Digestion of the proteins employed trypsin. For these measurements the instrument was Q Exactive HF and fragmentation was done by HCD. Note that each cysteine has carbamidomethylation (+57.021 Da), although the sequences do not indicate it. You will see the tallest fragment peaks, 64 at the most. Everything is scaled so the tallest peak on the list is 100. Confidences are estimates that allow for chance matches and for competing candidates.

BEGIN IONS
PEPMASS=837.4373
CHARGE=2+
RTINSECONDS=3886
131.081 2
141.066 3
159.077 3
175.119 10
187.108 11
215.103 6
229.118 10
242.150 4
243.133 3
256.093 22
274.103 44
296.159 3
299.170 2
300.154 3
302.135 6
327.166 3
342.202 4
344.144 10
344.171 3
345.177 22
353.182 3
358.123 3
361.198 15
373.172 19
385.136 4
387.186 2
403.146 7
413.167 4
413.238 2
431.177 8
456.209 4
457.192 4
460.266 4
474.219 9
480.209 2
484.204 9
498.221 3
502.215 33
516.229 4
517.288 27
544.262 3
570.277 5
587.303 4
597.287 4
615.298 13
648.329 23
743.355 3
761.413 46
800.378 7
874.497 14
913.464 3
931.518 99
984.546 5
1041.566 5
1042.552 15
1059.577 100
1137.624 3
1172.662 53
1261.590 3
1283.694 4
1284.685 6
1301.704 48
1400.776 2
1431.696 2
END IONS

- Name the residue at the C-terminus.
  R, that is, arginine.

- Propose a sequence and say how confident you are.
  ASDVEIQGILMGVWR
Certainty: 99%

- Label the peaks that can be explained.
  131.08: a2
141.07: b2-H2O
159.08: b2
175.12: y1
187.11: internal DV-CO
215.10: internal DV
229.12: internal VE
242.15: internal IQ
243.13: internal EI
256.09: b3-H2O
274.10: b3
299.17: internal IQG
302.14: internal SDV
342.20: internal VEI
344.14: internal DVE
344.17: y2-NH3
345.18: a4
361.20: y2
373.17: b4
431.18: internal SDVE
460.27: y3
474.22: a5
484.20: b5-H2O
502.22: b5
517.29: y4
587.30: a6
597.29: b6-H2O
615.30: b6
648.33: y5
743.36: b7
761.41: y6
800.38: b8
874.50: y7
913.46: b9
931.52: y8
1042.55: y9-NH3
1059.58: y9
1172.66: y10
1283.69: y11-H2O
1284.69: y11-NH3
1301.70: y11
1400.78: y12

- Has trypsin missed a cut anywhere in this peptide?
  No.

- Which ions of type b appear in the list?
  b2, b3, b4, b5, b6, b7, b8 and b9.